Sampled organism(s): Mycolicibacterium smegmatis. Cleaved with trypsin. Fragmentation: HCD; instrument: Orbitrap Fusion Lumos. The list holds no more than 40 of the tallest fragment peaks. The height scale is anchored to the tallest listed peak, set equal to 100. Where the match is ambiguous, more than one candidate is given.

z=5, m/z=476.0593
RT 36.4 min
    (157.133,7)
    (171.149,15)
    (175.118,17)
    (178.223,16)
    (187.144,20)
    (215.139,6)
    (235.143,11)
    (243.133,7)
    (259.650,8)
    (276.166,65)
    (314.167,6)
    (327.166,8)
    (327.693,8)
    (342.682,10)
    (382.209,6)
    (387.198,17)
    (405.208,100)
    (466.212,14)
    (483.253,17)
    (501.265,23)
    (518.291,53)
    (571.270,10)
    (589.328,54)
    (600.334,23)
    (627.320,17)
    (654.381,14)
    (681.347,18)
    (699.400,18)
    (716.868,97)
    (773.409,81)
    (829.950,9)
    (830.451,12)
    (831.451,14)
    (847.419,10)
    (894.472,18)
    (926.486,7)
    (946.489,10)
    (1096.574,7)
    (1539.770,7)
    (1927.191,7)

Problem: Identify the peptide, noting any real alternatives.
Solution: KVGDTVVYPHHGAALIEAIETR
Match confidence: firm, 99%
Runners-up: nothing close

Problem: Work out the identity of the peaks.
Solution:
175.118 y1
215.139 internal IE-CO
243.133 internal IE
259.650 y4++
276.166 y2
382.209 b4-H2O
387.198 y3-H2O
405.208 y3
483.253 b5-H2O
501.265 b5
518.291 y4
571.270 internal PHHGAA
589.328 y5
600.334 b6
681.347 b13++
699.400 b7
716.868 b14++
773.409 b15++
829.950 b16++
830.451 b16++ isotope
831.451 y7
894.472 b17++
1096.574 b10